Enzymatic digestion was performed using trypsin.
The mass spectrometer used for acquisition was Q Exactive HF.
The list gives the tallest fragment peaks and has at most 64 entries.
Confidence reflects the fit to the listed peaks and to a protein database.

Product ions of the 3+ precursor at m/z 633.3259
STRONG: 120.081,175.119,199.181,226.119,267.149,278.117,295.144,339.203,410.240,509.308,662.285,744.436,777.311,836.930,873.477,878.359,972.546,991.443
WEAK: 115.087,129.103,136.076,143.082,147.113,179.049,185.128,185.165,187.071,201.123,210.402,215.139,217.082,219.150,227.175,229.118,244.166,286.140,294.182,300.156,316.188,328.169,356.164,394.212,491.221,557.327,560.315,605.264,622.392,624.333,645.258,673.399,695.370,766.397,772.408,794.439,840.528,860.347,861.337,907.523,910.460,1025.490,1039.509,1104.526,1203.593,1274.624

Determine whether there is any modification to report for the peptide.
No, none to report.

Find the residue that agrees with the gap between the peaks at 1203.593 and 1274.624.
The two peaks differ by 71.031; this matches alanine (A), residue mass 71.037.

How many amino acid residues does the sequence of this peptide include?
18 residues.

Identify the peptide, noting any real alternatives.
ADVPQIAVIITDGNSNDR (confident, 99%)

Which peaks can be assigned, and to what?
y1 175.119
b2 187.071
b3 286.140
PQI internal 339.203
PQIA internal 410.240
y4 491.221
PQIAV internal 509.308
y5 605.264
PQIAVI internal 622.392
b6 624.333
y6-17 645.258
y6 662.285
b7 695.370
y7 777.311
b8 794.439
y8-18 860.347
y8-17 861.337
y8 878.359
b9 907.523
y9 991.443
y10 1104.526
y11 1203.593
y12 1274.624